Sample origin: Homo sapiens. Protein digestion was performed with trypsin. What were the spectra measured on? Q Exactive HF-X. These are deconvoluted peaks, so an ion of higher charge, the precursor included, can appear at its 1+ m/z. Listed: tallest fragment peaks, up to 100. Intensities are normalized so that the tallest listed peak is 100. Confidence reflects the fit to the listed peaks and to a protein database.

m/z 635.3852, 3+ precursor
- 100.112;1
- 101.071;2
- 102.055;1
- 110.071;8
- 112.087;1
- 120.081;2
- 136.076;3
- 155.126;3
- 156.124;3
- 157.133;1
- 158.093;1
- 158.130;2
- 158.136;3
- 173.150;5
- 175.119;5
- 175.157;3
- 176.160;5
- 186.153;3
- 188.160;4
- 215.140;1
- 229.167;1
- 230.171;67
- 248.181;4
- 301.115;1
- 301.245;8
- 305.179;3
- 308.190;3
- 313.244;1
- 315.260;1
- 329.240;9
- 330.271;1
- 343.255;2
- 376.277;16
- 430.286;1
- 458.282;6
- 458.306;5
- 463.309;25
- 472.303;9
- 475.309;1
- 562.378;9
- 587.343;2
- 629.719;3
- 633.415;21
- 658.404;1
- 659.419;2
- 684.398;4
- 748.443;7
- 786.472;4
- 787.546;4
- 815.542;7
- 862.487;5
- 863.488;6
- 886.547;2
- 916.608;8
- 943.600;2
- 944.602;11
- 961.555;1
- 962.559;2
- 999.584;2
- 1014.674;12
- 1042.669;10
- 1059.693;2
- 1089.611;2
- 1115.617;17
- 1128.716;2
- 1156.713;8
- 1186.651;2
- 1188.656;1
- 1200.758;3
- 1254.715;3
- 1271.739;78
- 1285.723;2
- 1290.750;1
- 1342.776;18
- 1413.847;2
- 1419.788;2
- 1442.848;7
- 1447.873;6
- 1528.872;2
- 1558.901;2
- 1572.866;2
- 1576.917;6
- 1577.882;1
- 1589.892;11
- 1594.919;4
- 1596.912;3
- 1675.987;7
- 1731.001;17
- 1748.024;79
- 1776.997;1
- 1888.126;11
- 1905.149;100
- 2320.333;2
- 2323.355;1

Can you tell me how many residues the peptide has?
The peptide is 11 residues long.

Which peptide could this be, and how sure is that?
[+229.1629]-VEK[+229.1629]QVNDAVSK[+229.1629], secure, 99%

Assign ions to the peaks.
| m/z | ion |
|---|---|
| 1271.739 | b7+ |
| 230.171 | intact tag |
| 463.309 | y2+ |
| 633.415 | y4+ |
| 1342.776 | b8+ |
| 376.277 | y1+ |
| 1014.674 | a5+ |
| 1042.669 | b5+ |
| 472.303 | b4++ |
| 329.240 | b1+ |
| 562.378 | y3+ |
| 1156.713 | b6+ |
| 301.245 | a1+ |
| 815.542 | b3+ |
| 748.443 | y5+ |
| 458.282 | b2+ |
| 862.487 | y6+ |
| 787.546 | a3+ |
| 1254.715 | b7-NH3+ |
| 1528.872 | b10+ |
| 1128.716 | a6+ |
| 1089.611 | y8+ |
| 1558.901 | y10-NH3+ |
| 943.600 | b4+ |
| 101.071 | imm. Q |
| 301.115 | internal NDA |
| 961.555 | y7+ |
| 430.286 | a2+ |
| 102.055 | imm. E |